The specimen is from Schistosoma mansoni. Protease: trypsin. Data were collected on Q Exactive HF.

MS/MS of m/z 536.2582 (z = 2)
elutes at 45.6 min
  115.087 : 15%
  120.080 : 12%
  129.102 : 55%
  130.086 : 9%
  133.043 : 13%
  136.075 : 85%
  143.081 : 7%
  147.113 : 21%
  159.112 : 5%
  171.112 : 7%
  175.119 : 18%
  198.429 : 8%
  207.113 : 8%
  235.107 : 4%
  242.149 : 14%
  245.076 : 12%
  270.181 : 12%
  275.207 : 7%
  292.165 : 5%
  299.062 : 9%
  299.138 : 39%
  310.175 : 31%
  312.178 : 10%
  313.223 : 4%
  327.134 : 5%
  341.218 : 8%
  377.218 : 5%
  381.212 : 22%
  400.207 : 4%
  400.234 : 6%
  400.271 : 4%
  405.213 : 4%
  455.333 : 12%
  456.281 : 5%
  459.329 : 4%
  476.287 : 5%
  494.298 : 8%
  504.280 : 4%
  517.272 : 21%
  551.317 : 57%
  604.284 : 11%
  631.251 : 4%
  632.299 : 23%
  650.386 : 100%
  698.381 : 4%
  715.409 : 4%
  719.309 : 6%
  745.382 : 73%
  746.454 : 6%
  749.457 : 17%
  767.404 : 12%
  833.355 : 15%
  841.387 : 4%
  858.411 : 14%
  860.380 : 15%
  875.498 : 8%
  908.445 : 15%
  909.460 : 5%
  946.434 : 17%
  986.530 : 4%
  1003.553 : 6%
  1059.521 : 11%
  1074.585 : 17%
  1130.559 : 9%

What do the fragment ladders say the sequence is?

Converting the precursor at m/z 536.2582 (2+) to neutral mass gives 1070.502 Da.

y ladder (C-terminus first), start = water + proton (19.018):
y1 175.119: +156.101 = R
y 517.272: +342.153 = a stretch that the mass alone does not identify
y 632.299: +115.027 = D
y 745.382: +113.083 = L/I
y 908.445: +163.063 = Y
Intact peptide (MH+) less the final y ion: 163.06 = Y

Result: YYLD<342.153>R, incomplete where a mass is shown. Read L as L or I.

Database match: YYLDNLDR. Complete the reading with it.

342.153: NLD, 342.154 by calculation
Peptide mass: 1070.503 Da (calculated).

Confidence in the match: 0.99
Peaks accounted for:
* 136.075 = imm. Y
* 745.382 = y6+
* 299.138 = a2+
* 632.299 = y5+
* 517.272 = y4+
* 175.119 = y1+
* 908.445 = y7+
* 327.134 = b2+
Likely interfering peptide: VKIDQNC[+57.0215]VVGLAYK/3 at m/z 536.29, with y1+ 147.113, y2+ 310.175, y3+ 381.212, b4+ 456.281, y4+ 494.298, y5+ 551.317, y6+ 650.386, b6+ 698.381, y7+ 749.457, b7+ 858.411